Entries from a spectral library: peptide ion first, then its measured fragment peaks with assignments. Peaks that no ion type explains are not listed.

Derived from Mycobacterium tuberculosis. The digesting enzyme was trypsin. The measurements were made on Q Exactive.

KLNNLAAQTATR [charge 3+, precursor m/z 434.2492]
101.072,206 imm. Q
175.120,795 y1
347.203,506 y3
448.254,1000 y4
453.248,482 b4-NH3
470.278,699 b4
576.310,431 y5
583.354,264 b5
647.337,566 y6
654.396,320 b6
ID confidence: 0.99

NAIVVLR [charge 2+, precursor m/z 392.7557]
158.092,652 a2
175.118,471 y1
186.087,288 b2
271.178,138 a3
288.201,113 y2
299.173,164 b3
387.270,284 y3
486.337,1000 y4
599.423,402 y5
ID confidence: 0.99

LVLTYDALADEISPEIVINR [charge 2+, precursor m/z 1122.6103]
136.077,97 imm. Y
175.118,229 y1
185.163,303 a2
213.160,682 b2
215.138,210 internal LT
289.164,234 y2
300.158,131 internal DAL
326.241,117 b3
380.145,124 internal TYD
402.247,343 y3
409.283,146 b4-H2O
427.288,145 b4
493.235,99 internal LTYD
501.317,435 y4
614.404,184 y5
758.411,151 b7-H2O
776.427,177 b7
840.497,735 y7
927.524,1000 y8
1040.599,520 y9
1169.658,435 y10
1284.688,732 y11
1355.725,961 y12
1468.828,345 y13
1539.808,204 y14
1654.896,258 y15
1817.925,98 y16
ID confidence: 0.99